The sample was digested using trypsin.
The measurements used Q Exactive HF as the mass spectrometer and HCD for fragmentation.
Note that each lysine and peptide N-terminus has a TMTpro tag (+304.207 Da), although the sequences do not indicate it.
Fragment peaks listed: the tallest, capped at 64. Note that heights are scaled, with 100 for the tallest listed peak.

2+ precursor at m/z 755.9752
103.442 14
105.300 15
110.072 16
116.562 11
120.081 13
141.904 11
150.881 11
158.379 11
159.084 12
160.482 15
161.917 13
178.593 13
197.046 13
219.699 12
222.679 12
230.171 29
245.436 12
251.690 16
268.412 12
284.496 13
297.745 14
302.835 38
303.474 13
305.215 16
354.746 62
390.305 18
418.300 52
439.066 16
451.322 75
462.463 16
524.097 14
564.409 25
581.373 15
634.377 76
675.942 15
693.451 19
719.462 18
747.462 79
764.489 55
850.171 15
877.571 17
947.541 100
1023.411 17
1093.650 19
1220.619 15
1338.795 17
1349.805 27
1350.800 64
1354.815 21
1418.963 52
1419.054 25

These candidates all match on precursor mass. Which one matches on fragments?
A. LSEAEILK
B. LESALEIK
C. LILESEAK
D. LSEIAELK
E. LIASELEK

(D)
Looking at matched b and y ions, we get 7 for A, 8 for B, 3 for C, 10 for D and 4 for E.

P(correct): 0.99
Peak identities:
- intact tag, 305.215
- a1, 390.305
- b1, 418.300
- y1, 451.322
- y2, 564.409
- b3, 634.377
- y3, 693.451
- a4, 719.462
- b4, 747.462
- y4, 764.489
- y5, 877.571
- b6, 947.541
- y7, 1093.650